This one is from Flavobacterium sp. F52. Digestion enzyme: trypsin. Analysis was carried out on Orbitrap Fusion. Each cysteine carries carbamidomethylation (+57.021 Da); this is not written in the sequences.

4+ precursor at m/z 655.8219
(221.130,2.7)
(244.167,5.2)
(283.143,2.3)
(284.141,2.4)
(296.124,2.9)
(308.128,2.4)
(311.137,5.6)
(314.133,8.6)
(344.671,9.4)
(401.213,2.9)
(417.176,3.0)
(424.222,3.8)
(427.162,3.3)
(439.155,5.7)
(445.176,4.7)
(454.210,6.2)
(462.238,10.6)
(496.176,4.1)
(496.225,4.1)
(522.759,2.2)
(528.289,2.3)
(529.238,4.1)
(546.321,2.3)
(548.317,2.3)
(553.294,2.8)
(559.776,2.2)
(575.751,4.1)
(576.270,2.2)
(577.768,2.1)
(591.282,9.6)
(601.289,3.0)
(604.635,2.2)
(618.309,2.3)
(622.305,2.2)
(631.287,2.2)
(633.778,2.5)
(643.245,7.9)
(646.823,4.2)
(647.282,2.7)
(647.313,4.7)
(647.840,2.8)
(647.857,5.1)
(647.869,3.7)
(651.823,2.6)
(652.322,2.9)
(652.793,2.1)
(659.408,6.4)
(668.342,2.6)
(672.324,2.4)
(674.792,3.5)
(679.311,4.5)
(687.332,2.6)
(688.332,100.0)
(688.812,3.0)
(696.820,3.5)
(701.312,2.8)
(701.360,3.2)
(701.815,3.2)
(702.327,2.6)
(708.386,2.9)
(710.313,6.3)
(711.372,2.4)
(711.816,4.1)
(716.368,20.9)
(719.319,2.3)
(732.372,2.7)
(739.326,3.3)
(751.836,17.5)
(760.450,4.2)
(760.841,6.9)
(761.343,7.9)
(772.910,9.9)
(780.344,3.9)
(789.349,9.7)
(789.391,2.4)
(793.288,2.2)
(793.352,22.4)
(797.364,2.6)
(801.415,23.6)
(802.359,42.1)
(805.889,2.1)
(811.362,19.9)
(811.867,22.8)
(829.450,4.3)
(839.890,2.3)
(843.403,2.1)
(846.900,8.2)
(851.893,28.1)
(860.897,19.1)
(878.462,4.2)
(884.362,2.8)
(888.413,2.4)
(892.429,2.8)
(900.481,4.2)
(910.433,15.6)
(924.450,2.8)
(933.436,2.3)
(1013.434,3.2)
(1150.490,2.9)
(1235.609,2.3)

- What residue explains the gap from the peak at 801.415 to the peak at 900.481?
  A difference of 99.066 is observed; it matches valine (V), residue mass 99.068.

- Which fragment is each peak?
  y2 at 244.167 | y4 at 462.238 | y5 at 591.282 | y6 at 688.332 | y6^2 at 344.671 | y7 at 801.415 | y7^2 at 401.213 | y8 at 900.481 | b4 at 439.155 | b5 at 496.176 | b6 at 643.245 | b10 at 1013.434 | b11 at 1150.490 | b11^2 at 575.751 | b13^2 at 674.792 | b14^2 at 710.313 | b15^2 at 760.841 | b16^2 at 811.362 | b17^2 at 860.897 | b18^2 at 910.433 | b14-H2O^2 at 701.312 | b15-H2O^2 at 751.836 | b16-H2O^2 at 802.359 | b17-H2O^2 at 851.893 | internal PES-H2O at 296.124 | internal PES at 314.133 | internal PESM at 445.176 | b14-H2O^2 M+1 at 701.815 | b15^2 M+1 at 761.343 | b16^2 M+1 at 811.867

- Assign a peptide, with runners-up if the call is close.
  DDAHGFGALEHPTATTVVLPESMPK, 0.99

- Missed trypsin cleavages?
  Zero missed sites.

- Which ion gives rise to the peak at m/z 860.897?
  m/z: 860.897 | Ion: b17^2 | Description: the first 17 residues (DDAHGFGALEHPTATTV), charge 2+

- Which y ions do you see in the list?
  y2, y4, y5, y6, y7 and y8.

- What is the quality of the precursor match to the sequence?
  Theoretical m/z 655.8233; mass error -2.1 ppm.